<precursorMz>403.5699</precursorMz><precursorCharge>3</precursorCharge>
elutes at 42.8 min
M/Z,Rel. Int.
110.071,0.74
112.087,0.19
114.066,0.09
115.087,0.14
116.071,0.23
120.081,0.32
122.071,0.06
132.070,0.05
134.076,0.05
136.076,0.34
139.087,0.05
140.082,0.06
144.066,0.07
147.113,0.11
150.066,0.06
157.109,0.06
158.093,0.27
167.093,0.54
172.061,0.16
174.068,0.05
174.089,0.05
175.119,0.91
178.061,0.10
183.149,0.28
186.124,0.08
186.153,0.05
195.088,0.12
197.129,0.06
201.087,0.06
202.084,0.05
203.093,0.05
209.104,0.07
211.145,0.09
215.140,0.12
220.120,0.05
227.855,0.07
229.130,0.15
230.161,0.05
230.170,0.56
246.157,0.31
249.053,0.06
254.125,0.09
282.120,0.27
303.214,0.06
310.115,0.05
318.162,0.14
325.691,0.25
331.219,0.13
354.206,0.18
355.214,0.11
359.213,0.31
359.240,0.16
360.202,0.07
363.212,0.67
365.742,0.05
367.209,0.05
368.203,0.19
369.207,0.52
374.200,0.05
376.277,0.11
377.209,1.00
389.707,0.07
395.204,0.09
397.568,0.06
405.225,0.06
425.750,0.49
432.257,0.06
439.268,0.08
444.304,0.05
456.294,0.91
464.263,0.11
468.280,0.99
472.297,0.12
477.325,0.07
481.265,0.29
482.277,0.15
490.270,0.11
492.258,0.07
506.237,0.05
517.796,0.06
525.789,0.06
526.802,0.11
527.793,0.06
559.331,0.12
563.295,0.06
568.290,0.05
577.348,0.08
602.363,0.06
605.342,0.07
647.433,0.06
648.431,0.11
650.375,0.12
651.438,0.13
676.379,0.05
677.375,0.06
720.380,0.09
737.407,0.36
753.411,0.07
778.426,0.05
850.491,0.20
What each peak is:
- y1, 175.119
- y2, 246.157
- y3, 359.240
- y4, 456.294
- y5, 650.375
- y5^2, 325.691
- y6, 737.407
- y6^2, 369.207
- y7, 850.491
- y7^2, 425.750
- b1, 359.213
- b2, 472.297
- b3, 559.331
- b4, 753.411
- b4^2, 377.209
- b6^2, 482.277
- b7^2, 517.796
- y1-18, 157.109
- y1-17, 158.093
- y2-17, 229.130
- y4-17, 439.268
- y6-17, 720.380
- y6-18^2, 360.202
- b4-18^2, 368.203
- a1, 331.219
- a2, 444.304
- prec-18^3, 397.568
- internal PI-28, 183.149
- internal PI, 211.145
- internal SH[+57.0215]-28, 254.125
- internal SH[+57.0215], 282.120
- internal LSH[+57.0215], 395.204
- internal H[+57.0215]PI, 405.225
- internal LSH[+57.0215]P, 492.258
- immonium H, 110.071
- immonium R-17, 112.087
- whole tag, 230.170
Proposed sequence: [+229.1629]-ELSH[+57.0215]PIAR
Match confidence: 90%
Mods: a TMT 6/10/11-plex tag on the N-terminus and carbamidomethylation on H4 | Calculated monoisotopic mass: 1207.6876 Da | Error: +0.2 ppm | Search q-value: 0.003 | Protein match: GM14349p (anon-WO0153538.36, Q9VAC1) | Residues: 37-44 | Residues whose order the peaks leave open: none

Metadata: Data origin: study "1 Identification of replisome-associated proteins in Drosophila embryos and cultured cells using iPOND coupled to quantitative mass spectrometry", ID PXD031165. organism=Drosophila melanogaster. Experimental condition: extract: iPOND streptavidin pull-down of EdU-labelled nascent chromatin; multiplexed conditions: EdU pulse and thymidine chase replicates. Proteolysis was carried out with trypsin. The spectra were recorded with HCD fragmentation.